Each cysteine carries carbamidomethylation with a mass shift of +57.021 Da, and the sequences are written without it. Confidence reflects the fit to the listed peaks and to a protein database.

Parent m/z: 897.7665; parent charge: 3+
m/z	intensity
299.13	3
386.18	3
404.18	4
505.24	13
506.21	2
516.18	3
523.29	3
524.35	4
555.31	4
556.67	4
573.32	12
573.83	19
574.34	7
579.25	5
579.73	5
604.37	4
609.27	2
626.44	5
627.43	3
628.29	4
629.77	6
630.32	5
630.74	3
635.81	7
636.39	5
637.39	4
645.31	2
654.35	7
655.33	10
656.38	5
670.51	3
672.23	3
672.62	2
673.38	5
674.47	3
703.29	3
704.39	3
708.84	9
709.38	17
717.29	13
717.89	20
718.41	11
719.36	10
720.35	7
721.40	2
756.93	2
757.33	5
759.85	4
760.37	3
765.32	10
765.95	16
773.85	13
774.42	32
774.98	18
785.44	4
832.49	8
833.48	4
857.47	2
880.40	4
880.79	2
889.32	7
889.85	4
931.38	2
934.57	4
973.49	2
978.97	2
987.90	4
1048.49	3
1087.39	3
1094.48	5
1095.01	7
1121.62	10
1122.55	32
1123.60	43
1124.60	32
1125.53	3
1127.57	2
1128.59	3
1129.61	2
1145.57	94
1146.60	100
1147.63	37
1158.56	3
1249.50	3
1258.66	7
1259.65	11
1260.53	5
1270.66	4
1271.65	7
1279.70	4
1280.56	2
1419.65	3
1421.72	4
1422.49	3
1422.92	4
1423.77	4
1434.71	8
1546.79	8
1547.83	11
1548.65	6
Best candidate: NALKQDNEEDIYLPDTIDVTEQK (prob. 99%)
Chemical formula: C115H183N29O45
Theoretical neutral mass: 2690.2923 Da
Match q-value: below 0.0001
From protein: Uncharacterized protein (AB1Y20_016688, A0AB34IBH6)
Species: Prymnesium parvum
Order not fixed by the main ion series: N1-L3, K4-Q5, D6-I11, D15-T16, I17-D18, E21-K23
Matched peaks:
ion	m/z
y10	1145.57
b12²⁺	717.29
b13²⁺	773.85
y4	505.24
y10²⁺	573.32
b13-NH3²⁺ or b13-H2O²⁺	765.32
y7	832.49
b13	1546.79
b11²⁺	635.81
y11	1258.66
b11	1270.66
y12	1421.72
y3	404.18
y7 isotope	833.48
b5	555.31
y5	604.37
y9	1048.49
b3	299.13
y3-H2O	386.18
y10-H2O	1127.57
y4 isotope	506.21

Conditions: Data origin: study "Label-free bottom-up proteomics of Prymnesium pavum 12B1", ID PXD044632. The sample was prepared from Prymnesium parvum. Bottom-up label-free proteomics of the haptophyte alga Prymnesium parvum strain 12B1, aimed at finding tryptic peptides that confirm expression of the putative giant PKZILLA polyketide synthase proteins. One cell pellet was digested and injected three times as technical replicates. The sample: strain: 12B1; material: lyophilized cell pellet; extract: tryptic peptides (urea/SDS lysate). Digestion of the proteins employed trypsin. Spectra were acquired by CID fragmentation; the instrument was Orbitrap Fusion. Fragments were measured at unit resolution, so match them within 0.5 m/z.